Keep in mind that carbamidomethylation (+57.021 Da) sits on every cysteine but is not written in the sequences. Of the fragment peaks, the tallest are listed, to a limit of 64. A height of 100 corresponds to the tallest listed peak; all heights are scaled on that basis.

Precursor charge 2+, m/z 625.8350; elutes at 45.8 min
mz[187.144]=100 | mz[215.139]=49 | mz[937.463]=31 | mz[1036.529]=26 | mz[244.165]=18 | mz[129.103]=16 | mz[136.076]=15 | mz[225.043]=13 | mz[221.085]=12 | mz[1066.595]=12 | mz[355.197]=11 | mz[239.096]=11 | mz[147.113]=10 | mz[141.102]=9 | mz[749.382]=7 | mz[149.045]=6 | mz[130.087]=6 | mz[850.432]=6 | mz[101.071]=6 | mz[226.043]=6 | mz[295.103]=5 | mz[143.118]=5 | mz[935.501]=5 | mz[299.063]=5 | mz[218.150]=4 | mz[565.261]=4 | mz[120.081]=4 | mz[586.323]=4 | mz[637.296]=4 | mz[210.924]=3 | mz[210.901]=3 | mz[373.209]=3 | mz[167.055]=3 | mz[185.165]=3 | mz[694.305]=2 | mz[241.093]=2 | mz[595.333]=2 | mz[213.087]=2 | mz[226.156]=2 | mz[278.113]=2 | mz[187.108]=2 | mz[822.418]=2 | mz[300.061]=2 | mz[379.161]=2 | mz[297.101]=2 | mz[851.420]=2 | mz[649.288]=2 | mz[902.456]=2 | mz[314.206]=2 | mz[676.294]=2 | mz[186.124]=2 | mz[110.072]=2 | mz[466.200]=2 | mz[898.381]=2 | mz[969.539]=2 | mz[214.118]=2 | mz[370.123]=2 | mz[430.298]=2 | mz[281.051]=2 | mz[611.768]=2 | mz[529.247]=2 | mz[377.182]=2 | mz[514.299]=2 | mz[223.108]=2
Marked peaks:
| m/z | ion |
|---|---|
| 147.113 | y1 |
| 244.165 | y2 |
| 373.209 | y3 |
| 586.323 | y5 |
| 749.382 | y6 |
| 850.432 | y7 |
| 937.463 | y8 |
| 1036.529 | y9 |
| 215.139 | b2 |
| 314.206 | b3 |
| 129.103 | y1-H2O |
| 130.087 | y1-NH3 |
| 226.156 | y2-H2O |
| 355.197 | y3-H2O |
| 187.144 | a2 |
| 186.124 | int(NV-CO) |
| 187.108 | int(VS) |
| 214.118 | int(NV) |
| 278.113 | int(YN) |
| 377.182 | int(YNV) |
| 379.161 | int(TYN) |
| 136.076 | Y immonium |
Sequence: TLVSTYNVEPK (0.99)
Mods: none
Theoretical neutral mass: 1249.6554 Da
Matched intensity: 66%
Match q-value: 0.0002
From protein: DUF3788 domain-containing protein (CD630_02770, Q18D15)
Residues whose order the peaks leave open: T1-L2, N7-V8

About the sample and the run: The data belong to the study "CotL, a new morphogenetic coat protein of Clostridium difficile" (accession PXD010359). Taxonomy: Clostridioides difficile 630. Recorded for this sample: strain: 630; material: spores; extract: total spore proteins, urea 8 M. The protease used was trypsin. For these measurements the instrument was Q Exactive HF and fragmentation was done by HCD.